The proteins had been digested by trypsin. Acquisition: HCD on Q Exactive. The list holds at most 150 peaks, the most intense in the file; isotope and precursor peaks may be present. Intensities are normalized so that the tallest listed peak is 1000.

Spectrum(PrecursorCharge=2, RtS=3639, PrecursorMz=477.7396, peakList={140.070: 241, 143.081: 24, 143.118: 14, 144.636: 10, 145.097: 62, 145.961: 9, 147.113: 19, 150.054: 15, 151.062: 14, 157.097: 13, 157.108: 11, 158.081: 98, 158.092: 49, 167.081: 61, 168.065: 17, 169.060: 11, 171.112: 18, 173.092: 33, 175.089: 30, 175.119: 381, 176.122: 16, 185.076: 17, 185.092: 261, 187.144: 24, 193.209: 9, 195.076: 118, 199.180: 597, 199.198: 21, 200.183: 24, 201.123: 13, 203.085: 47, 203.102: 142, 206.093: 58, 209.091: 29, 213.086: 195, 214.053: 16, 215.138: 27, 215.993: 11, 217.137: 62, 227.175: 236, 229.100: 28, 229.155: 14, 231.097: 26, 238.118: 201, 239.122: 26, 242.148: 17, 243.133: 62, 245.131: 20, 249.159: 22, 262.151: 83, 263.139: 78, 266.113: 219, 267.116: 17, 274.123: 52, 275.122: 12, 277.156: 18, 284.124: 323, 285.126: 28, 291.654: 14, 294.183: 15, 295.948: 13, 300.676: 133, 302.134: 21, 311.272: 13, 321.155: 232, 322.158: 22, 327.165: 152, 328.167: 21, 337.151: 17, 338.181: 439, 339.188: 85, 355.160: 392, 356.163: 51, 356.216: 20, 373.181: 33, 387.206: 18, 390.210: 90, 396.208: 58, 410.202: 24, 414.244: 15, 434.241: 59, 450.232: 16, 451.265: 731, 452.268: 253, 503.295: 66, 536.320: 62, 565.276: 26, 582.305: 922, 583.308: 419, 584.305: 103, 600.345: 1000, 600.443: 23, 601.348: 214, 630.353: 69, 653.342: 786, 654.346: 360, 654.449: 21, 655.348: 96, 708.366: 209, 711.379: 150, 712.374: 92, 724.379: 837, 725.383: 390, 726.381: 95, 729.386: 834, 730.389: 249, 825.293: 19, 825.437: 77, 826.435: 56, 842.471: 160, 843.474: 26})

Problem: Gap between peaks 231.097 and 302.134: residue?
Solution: With a residue mass of 71.037, alanine (A) matches the gap of 71.037.

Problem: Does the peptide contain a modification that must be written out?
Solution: No, there is none to report.

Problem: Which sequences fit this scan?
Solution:
* ETAAMIYR 0.99

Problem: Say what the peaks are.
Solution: 143.08: int. AA; 145.10: int. TA-CO; 157.11: y_1-H2O; 158.09: y_1-NH3; 173.09: int. TA; 175.09: int. AM-CO; 175.12: y_1; 176.12: y_1 isotope; 203.09: int. AM; 203.10: a_2; 213.09: b_2-H2O; 217.14: int. MI-CO; 231.10: b_2; 245.13: int. MI; 249.16: int. IY-CO; 274.12: int. AAM; 277.16: int. IY; 284.12: b_3-H2O; 285.13: b_3-H2O isotope; 291.65: y_4^2; 302.13: b_3; 321.16: y_2-NH3; 322.16: y_2-NH3 isotope; 338.18: y_2; 355.16: b_4-H2O; 356.16: b_4-H2O isotope; 387.21: int. AAMI; 434.24: y_3-NH3; 451.27: y_3; 452.27: y_3 isotope; 565.28: y_4-NH3; 582.31: y_4; 583.31: y_4 isotope; 653.34: y_5; 654.35: y_5 isotope; 655.35: y_5 2nd isotope; 724.38: y_6; 725.38: y_6 isotope; 726.38: y_6 2nd isotope

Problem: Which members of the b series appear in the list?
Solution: b2 and b3.